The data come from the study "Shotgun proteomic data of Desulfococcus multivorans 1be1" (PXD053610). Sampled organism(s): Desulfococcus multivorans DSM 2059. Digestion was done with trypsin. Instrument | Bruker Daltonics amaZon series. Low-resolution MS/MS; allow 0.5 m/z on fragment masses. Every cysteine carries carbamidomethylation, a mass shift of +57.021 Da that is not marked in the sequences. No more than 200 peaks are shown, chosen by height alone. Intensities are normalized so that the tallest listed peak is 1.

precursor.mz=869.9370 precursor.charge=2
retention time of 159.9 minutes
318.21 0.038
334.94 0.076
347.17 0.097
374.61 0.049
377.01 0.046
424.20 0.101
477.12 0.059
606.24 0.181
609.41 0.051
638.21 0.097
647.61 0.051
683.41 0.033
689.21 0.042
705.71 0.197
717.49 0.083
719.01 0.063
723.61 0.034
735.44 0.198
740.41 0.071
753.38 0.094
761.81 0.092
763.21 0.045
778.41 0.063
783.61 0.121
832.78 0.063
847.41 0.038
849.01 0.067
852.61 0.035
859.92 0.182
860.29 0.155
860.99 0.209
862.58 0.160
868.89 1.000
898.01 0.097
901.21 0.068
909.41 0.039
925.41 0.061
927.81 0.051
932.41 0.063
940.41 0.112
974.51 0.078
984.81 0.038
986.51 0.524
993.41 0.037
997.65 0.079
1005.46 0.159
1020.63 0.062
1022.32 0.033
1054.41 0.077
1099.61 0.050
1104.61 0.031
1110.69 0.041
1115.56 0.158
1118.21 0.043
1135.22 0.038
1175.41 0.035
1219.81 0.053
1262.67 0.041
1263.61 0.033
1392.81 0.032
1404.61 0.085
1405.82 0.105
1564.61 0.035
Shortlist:
1. ESIFFEPGDLGLVCR (confident)
PTMs: only the fixed ones; Bond coverage: 8 of 14; Protein match: Uncharacterized protein (dsmv_0852, S7ULU1); Residues: 77-91; Species: Desulfococcus multivorans
Peak identities: y2-NH3 = 318.21 | b4 = 477.12 | b5-H2O = 606.24 | y12^2 = 705.71 | y6 = 717.49 | b6-H2O = 735.44 | b6 = 753.38 | y13^2 = 761.81 | prec-H2O^2 = 860.99 | y9 = 986.51 | b9 = 1022.32 | y10 = 1115.56 | y11 = 1262.67 | y11 iso1 = 1263.61 | y12-NH3 = 1392.81 | b13 = 1404.61 | b14 = 1564.61